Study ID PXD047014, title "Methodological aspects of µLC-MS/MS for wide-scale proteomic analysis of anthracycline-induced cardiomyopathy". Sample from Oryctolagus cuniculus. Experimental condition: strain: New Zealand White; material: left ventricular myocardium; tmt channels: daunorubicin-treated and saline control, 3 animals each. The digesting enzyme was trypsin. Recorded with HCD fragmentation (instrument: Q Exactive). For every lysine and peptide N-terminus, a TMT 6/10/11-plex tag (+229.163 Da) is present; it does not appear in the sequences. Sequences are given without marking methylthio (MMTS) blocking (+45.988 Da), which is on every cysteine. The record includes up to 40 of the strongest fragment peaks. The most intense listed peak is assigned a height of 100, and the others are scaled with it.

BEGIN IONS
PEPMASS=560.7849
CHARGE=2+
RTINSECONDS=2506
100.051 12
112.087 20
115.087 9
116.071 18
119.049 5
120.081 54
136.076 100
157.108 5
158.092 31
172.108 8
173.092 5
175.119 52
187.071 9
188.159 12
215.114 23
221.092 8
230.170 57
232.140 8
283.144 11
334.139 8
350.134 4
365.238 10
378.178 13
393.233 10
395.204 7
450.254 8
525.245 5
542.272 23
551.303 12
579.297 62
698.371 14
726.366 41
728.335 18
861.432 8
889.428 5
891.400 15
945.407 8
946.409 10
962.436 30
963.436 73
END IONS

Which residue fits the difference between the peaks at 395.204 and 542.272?
The gap comes to 147.068. The residue that fits is phenylalanine (F), residue mass 147.068.

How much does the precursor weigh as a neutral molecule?
1119.555 Da, i.e. (m/z − 1.00728) × 2.

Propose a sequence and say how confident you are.
YGEFYGR (confidence 99%)

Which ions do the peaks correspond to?
immonium R-17 112.09, immonium F 120.08, immonium Y 136.08, y1-18 157.11, y1-17 158.09, y1 175.12, int GE 187.07, y2-17 215.11, int YG 221.09, cleaved tag 230.17, y2 232.14, int GEF 334.14, a1 365.24, y3-17 378.18, b1 393.23, y3 395.20, b2 450.25, y4-17 525.25, y4 542.27, a3 551.30, b3 579.30, a4 698.37, b4 726.37, y6 728.34, a5 861.43, b5 889.43

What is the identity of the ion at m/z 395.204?
The peak at m/z 395.204 is y3: the last 3 residues (YGR), charge 1+.

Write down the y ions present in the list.
y1, y2, y3, y4 and y6.

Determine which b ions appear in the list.
b1, b2, b3, b4 and b5.